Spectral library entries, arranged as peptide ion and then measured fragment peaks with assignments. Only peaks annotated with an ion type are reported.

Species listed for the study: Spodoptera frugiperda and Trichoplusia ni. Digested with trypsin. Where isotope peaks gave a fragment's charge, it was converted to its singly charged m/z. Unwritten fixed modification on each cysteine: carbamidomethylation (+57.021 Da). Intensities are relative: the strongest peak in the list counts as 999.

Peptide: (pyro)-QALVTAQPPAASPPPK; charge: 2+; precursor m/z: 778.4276
173.092 49 int TA
183.112 25 int VT-H2O
201.124 38 int VT
244.166 32 y2+
268.166 20 a3+
296.160 77 b3+
301.151 36 int TAQ
337.187 31 int PPAA
341.218 77 y3+
367.234 129 a4+
395.229 109 b4+
424.220 79 int PPAAS
438.271 362 y4+
478.267 271 b5-H2O+
496.276 133 b5+
525.305 54 y5+
549.302 99 b6-H2O+
567.314 17 b6+
764.433 74 y8+
843.470 47 y9-H2O+
861.484 999 y9+
971.533 16 y10-H2O+
972.518 110 y10-NH3+
989.542 39 y10+
1060.582 56 y11+
1161.621 49 y12+
Conf.: 99%

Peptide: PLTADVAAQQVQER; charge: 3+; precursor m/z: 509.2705
175.119 280 y1+
183.149 53 a2+
200.103 187 int AQ
211.144 174 b2+
304.164 73 y2+
312.191 58 b3+
383.225 55 b4+
432.220 521 y3+
480.246 237 b5-H2O+
498.255 755 b5+
531.291 761 y4+
579.315 110 b6-H2O+
597.323 531 b6+
642.320 156 y5-NH3+
650.350 98 b7-H2O+
659.349 999 y5+
668.367 414 b7+
769.393 261 y6-H2O+
770.382 328 y6-NH3+
787.406 452 y6+
841.425 63 y7-NH3+
858.445 105 y7+
Conf.: 99%

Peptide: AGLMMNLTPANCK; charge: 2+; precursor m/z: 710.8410
129.103 59 y1-H2O+
147.113 73 y1+
242.150 334 b3+
307.146 86 y2+
373.192 50 b4+
492.228 44 y4+
589.277 999 y5+
690.328 276 y6+
803.411 90 y7+
917.450 178 y8+
1048.497 339 y9+
1179.532 63 y10+
Conf.: 99%